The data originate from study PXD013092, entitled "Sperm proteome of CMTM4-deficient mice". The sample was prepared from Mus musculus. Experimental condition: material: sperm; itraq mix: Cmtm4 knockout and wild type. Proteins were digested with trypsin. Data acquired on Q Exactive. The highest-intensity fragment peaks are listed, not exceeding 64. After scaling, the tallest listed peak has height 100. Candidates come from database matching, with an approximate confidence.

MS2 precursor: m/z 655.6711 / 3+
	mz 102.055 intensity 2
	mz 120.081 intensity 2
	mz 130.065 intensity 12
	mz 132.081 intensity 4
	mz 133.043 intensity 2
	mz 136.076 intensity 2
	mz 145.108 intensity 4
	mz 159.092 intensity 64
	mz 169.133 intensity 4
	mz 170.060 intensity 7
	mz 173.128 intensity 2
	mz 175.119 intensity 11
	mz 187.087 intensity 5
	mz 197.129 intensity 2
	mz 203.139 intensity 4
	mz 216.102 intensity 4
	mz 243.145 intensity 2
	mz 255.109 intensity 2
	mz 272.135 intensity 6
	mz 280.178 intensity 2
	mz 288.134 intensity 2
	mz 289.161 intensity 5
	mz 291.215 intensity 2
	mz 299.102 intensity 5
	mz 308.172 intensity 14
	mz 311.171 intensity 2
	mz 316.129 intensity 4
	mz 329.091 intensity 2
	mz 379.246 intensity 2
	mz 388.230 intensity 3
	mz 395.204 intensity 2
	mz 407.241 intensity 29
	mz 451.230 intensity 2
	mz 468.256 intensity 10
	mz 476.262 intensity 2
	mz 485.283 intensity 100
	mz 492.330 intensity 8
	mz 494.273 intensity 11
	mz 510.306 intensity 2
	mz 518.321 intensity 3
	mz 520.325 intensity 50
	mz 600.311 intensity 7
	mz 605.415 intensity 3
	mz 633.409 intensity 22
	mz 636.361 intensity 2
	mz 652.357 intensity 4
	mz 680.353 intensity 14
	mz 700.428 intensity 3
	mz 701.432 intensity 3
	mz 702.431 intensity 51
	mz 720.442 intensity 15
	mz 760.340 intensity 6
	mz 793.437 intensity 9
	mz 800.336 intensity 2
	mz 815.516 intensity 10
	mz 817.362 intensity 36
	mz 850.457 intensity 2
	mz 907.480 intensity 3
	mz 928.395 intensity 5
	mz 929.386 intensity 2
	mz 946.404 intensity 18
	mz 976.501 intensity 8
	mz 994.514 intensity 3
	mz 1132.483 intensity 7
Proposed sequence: [+144.1021]-YVLLSIWEGC[+57.0215]DPVNR
Chance of being right: 99%
Elemental formula: C86[13C]3H137N22[15N]O25S
Monoisotopic mass: 1963.9948 Da
Mass error: -1.7 ppm
Matched intensity: 80%
Protein match: Prolyl endopeptidase (Prep, Q9QUR6)
Residues: 246-260
Organism: Mus musculus
Residues the ladder does not order: none
Annotation:
175.119 → y1
289.161 → y2
388.230 → y3
485.283 → y4
243.145 → y4^2+
600.311 → y5
760.340 → y6
817.362 → y7
946.404 → y8
1132.483 → y9
308.172 → b1
407.241 → b2
520.325 → b3
633.409 → b4
720.442 → b5
272.135 → y2-NH3
468.256 → y4-NH3
800.336 → y7-NH3
928.395 → y8-H2O
929.386 → y8-NH3
702.431 → b5-H2O
815.516 → b6-H2O
280.178 → a1
379.246 → a2
492.330 → a3
605.415 → a4
169.133 → int(PV-CO)
197.129 → int(PV)
288.134 → int(WE-CO)
311.171 → int(PVN)
316.129 → int(WE)
102.055 → imm. E
133.043 → imm. C(cam)
136.076 → imm. Y
159.092 → imm. W
145.108 → tag ion